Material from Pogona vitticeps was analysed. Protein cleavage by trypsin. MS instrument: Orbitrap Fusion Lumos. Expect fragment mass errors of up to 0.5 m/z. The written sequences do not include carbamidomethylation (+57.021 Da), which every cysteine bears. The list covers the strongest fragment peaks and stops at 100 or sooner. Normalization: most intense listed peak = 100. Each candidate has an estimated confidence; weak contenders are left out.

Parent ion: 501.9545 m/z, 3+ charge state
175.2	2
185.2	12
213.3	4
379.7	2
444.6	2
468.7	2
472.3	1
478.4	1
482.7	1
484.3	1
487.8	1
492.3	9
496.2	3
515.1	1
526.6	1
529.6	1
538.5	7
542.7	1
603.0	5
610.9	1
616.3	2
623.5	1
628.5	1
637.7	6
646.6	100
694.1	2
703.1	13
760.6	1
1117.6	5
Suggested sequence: VISETSESRVLKR - 99%
Theoretical neutral mass: 1502.8417 Da; Share of listed intensity explained: 81%; Bonds covered: 5 of 12; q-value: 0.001; Protein's organism: Pogona vitticeps; Observed mass: 1502.842 Da; Stretches of unproven order: T5-K12
Annotated peaks:
646.6 → y11 2+
703.1 → y12 2+
185.2 → a2
538.5 → y9 2+
637.7 → y11-H2O 2+
603.0 → y10 2+
213.3 → b2
496.2 → p-H2O 3+
175.2 → y1
694.1 → y12-H2O 2+